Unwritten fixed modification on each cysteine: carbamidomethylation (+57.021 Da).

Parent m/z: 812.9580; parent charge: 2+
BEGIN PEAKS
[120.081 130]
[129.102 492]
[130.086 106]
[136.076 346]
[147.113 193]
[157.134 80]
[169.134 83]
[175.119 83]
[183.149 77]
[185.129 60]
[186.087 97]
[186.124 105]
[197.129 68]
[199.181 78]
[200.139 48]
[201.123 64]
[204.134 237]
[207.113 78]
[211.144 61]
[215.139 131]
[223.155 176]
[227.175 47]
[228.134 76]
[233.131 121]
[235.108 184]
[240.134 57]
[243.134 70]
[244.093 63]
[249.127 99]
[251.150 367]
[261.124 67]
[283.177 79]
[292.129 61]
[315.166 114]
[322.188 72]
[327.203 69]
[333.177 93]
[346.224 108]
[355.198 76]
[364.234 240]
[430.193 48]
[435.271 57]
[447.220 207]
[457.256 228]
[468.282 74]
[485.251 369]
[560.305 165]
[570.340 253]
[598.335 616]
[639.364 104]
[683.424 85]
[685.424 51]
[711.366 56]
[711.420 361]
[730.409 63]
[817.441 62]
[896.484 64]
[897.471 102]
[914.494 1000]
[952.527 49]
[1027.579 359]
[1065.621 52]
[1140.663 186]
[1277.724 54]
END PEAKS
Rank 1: YALHLIPSGILNEGK
ID confidence: very strong
Modified residues: none
Chemical formula: C75H121N19O21
Intensity explained: 84%
Bonds covered: 13 of 14
Protein: Adenylosuccinate synthetase (purA, A3DK09)
Position in protein: 50-64
Organism: Acetivibrio thermocellus
Neutral mass: 1623.901 Da
Order not fixed by the main ion series: Y1-A2
Assignments:
* 129.102 = y1-H2O
* 130.086 = y1-NH3
* 136.076 = Imm-Y
* 147.113 = y1
* 157.134 = int. AL-CO
* 183.149 = int. IP-CO
* 185.129 = int. AL
* 186.124 = y2-H2O
* 199.181 = int. LI-CO
* 200.139 = int. LN-CO
* 204.134 = y2
* 207.113 = a2
* 211.144 = int. IP
* 223.155 = int. LH-CO
* 227.175 = int. LI
* 228.134 = int. LN
* 235.108 = b2
* 244.093 = int. NE
* 251.150 = int. LH
* 315.166 = y3-H2O
* 322.188 = int. ALH
* 333.177 = y3
* 355.198 = int. IPSG
* 364.234 = int. LHL
* 430.193 = y4-NH3
* 435.271 = int. ALHL
* 447.220 = y4
* 457.256 = a4
* 468.282 = int. PSGIL
* 485.251 = b4
* 560.305 = y5
* 570.340 = a5
* 598.335 = b5
* 639.364 = y12^2
* 683.424 = a6
* 711.420 = b6
* 730.409 = y7
* 817.441 = y8
* 896.484 = y9-H2O
* 897.471 = y9-NH3
* 914.494 = y9
* 952.527 = b9
* 1027.579 = y10
* 1140.663 = y11
* 1277.724 = y12

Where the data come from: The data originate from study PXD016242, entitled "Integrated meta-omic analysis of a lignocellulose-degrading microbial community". Sample conditions: organism: SEM1b microbial consortium (Ruminiclostridium thermocellum, Coprothermobacter proteolyticus, Methanothermobacter thermautotrophicus and others); material: cells from culture; medium: spruce cellulose medium; time: 23 h. Enzyme: trypsin. Fragment spectra were generated by HCD and measured on Q Exactive.